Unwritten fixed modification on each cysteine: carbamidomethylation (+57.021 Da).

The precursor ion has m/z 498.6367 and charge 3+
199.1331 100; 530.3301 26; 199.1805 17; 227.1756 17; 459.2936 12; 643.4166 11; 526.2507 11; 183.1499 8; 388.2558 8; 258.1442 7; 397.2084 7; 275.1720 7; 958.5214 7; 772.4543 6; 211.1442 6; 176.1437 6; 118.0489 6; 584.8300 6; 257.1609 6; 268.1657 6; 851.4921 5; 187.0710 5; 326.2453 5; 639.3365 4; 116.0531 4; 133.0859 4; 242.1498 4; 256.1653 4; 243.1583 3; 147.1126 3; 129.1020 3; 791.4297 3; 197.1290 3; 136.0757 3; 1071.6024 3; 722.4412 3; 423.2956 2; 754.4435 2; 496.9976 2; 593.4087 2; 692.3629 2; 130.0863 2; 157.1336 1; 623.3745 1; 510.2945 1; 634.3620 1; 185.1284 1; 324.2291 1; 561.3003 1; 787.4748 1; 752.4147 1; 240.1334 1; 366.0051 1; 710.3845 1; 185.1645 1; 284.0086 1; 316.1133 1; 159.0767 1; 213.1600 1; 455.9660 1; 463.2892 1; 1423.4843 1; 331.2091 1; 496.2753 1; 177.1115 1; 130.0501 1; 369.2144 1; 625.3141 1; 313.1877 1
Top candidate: LIVPLGEELAAIQK
How sure: 99%
Could also be: none found
Precursor mass error: +1.2 ppm
Matched intensity: 51%
Backbone bonds with an ion: 12 of 13
Protein: Fanconi anemia group M protein (FANCM, Q8IYD8)
Residues: 289-302
Taxon: Homo sapiens
Measured neutral mass: 1492.888 Da
Matched peaks: y(1) 147.1126, y(2) 275.1720, y(3) 388.2558, y(4) 459.2936, y(5) 530.3301, y(6) 643.4166, y(7) 772.4543, y(9) 958.5214, y(10) 1071.6024, y(11)^2 584.8300, y(12)^2 634.3620, b(2) 227.1756, b(3) 326.2453, b(4) 423.2956, b(6) 593.4087, b(7) 722.4412, b(8) 851.4921, y(1)-H2O 129.1020, y(1)-NH3 130.0863, y(2)-H2O 257.1609, y(2)-NH3 258.1442, y(7)-H2O 754.4435, a(2) 199.1805, internal LAA 256.1653, internal PLG 268.1657, internal AIQ 313.1877, internal GEE 316.1133, internal PLGE 397.2084, internal PLGEE 526.2507, internal PLGEEL 639.3365

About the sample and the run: The sample was prepared from Homo sapiens. Proteins were cut into peptides with trypsin. Fragmentation by HCD.